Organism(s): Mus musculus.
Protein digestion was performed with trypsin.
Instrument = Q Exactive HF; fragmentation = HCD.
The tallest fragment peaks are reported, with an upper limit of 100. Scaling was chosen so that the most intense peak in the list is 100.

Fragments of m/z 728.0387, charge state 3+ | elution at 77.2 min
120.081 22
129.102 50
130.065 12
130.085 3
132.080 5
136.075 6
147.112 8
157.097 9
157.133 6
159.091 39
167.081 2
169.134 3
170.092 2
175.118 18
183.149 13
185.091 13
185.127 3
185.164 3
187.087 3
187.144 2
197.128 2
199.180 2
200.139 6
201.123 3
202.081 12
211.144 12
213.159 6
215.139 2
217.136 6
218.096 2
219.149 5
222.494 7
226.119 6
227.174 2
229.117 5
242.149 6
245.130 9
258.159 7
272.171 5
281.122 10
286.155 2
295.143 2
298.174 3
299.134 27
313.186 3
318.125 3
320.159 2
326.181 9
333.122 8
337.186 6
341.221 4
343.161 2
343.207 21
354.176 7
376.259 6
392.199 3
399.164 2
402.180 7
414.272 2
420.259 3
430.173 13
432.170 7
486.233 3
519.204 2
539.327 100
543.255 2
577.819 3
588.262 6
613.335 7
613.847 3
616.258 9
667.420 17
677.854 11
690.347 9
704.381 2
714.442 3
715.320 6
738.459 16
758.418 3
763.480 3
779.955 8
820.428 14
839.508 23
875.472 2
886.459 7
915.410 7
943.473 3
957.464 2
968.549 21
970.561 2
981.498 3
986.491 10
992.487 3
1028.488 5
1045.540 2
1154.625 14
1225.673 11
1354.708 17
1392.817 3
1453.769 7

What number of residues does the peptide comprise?
19 residues long.

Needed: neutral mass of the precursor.
Result 2181.094 Da; calc: (m/z − 1.00728) × 3.

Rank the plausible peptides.
IPSNMWVEAWETAKPVPAR (99%)

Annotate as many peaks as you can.
* 157.097 = int PS-CO
* 159.091 = imm. W
* 167.081 = int PS-H2O
* 169.134 = int PV-CO
* 175.118 = y1
* 183.149 = a2
* 185.091 = int PS
* 197.128 = int PV
* 200.139 = int AK
* 201.123 = int VE-CO
* 202.081 = int SN
* 211.144 = b2
* 229.117 = int VE
* 258.159 = int WV-CO
* 281.122 = int PSN-H2O
* 286.155 = int WV
* 298.174 = b3
* 299.134 = int PSN
* 318.125 = int MW
* 326.181 = y3-NH3
* 333.122 = int SNM
* 343.207 = y3
* 420.259 = y8²⁺
* 430.173 = int PSNM
* 432.170 = int NMW
* 486.233 = int WVEA
* 519.204 = int SNMW
* 539.327 = y5
* 543.255 = b5
* 577.819 = y10²⁺
* 613.335 = y11²⁺
* 667.420 = y6
* 677.854 = y12²⁺
* 690.347 = y18³⁺
* 715.320 = int PSNMWV
* 738.459 = y7
* 820.428 = y14²⁺
* 839.508 = y8
* 968.549 = y9
* 986.491 = y17²⁺
* 1028.488 = b9
* 1154.625 = y10
* 1225.673 = y11
* 1354.708 = y12
* 1453.769 = y13